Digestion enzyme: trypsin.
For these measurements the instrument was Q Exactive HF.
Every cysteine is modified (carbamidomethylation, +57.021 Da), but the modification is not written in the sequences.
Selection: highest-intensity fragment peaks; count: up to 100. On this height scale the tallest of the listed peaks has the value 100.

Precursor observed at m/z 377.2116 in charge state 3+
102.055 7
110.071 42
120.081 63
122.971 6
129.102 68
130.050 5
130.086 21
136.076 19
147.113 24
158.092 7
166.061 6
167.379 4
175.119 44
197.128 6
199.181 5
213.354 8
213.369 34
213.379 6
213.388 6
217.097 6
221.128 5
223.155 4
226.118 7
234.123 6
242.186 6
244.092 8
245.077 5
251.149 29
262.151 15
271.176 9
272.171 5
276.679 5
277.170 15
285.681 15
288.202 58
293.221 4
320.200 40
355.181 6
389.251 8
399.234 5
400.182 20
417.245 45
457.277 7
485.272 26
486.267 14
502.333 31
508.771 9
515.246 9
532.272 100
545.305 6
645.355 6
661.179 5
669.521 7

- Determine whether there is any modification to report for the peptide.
  Yes, report deamidation on N6.

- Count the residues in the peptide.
  Number of residues: 9.

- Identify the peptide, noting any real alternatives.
  * LKNELN(deam)ELR | 0.99

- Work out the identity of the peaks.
  175.119  y_1
288.202  y_2
417.245  y_3
532.272  y_4
645.355  y_5
508.771  y_8++
242.186  b_2
485.272  b_4
158.092  y_1-NH3
271.176  y_2-NH3
399.234  y_3-H2O
515.246  y_4-NH3
457.277  a_4
102.055  immonium E